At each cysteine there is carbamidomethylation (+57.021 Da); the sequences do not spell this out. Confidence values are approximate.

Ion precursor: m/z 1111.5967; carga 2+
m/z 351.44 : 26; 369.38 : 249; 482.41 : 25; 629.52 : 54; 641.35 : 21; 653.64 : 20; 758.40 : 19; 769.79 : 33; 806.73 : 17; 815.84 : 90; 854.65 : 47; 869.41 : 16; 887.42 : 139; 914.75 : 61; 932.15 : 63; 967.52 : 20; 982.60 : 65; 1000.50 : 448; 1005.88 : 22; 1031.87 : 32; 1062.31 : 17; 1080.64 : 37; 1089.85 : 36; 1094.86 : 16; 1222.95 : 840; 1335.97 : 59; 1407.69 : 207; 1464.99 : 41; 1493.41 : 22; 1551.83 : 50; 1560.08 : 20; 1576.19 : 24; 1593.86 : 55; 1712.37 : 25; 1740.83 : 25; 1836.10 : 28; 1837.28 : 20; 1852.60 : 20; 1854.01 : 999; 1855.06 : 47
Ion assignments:
369.38: y3 +PPR
482.41: y4 +I
629.52: y5 +F
815.84: y7 +SV
914.75: y8 +V
1222.95: y11 +PPN
1335.97: y12 +L
1464.99: y13 +E
1551.83: y14 +S
932.15: y17 2+ +PVD
1005.88: y18 2+ +F
758.40: b7
887.42: b8 +E
1000.50: b9 +L
1407.69: b13
1593.86: b15 +SV
1740.83: b16 +F
1854.01: b17 +I
351.44: y3-H2O
869.41: b8-H2O
982.60: b9-H2O
1080.64: b10-NH3
1836.10: b17-H2O
1837.28: b17-H2O isotope
1855.06: b17 isotope
Suggested sequence: [Delta:H(2)C(2)]-VSFPVDSELPPNVSVFIPPR
Est. probability: 85%
Alternative assignments: none found
Mass error: +0.2 ppm | Explained intensity: 91% | Bonds covered: 11 of 19

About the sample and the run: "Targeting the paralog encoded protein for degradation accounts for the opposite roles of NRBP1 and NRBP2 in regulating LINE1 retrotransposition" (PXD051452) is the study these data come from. Source organism: Homo sapiens. Recorded for this sample: strain: MCF-7; material: cells; extract: immunoprecipitate, in-gel trypsin digest. For digestion, trypsin was used. Fragments were measured at unit resolution, so match them within 0.5 m/z.